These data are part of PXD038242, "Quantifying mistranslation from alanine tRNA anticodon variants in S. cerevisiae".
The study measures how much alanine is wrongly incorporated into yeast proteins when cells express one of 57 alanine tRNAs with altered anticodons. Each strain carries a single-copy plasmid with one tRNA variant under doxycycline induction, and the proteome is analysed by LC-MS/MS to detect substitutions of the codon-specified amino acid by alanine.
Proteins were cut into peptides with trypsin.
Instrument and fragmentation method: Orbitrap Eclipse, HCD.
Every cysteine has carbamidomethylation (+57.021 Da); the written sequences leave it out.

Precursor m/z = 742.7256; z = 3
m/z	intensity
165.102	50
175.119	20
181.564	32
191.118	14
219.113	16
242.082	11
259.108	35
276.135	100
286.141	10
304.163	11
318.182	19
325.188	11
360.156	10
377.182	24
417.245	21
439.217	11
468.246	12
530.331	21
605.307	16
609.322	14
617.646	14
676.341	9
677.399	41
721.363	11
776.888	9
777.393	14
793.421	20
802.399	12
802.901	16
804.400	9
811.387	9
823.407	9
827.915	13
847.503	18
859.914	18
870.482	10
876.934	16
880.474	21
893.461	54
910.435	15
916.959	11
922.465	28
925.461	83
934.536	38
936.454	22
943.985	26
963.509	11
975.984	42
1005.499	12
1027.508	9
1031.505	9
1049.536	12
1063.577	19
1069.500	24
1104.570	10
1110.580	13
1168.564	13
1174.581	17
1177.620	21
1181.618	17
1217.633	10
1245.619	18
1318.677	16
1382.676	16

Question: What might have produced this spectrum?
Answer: [+42.0106]-SLVHNQTNLNESK[+42.0106]FLIER
Reliability: 99%

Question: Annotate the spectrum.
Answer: [(175.119, "y1"), (304.163, "y2"), (417.245, "y3"), (530.331, "y4"), (677.399, "y5"), (721.363, "b6"), (804.400, "b7-18"), (847.503, "y6"), (934.536, "y7"), (936.454, "b8"), (1049.536, "b9"), (1063.577, "y8"), (1177.620, "y9")]

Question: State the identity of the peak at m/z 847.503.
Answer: m/z 847.503 is assigned as y6, that is, the last 6 residues (KFLIER), charge 1+.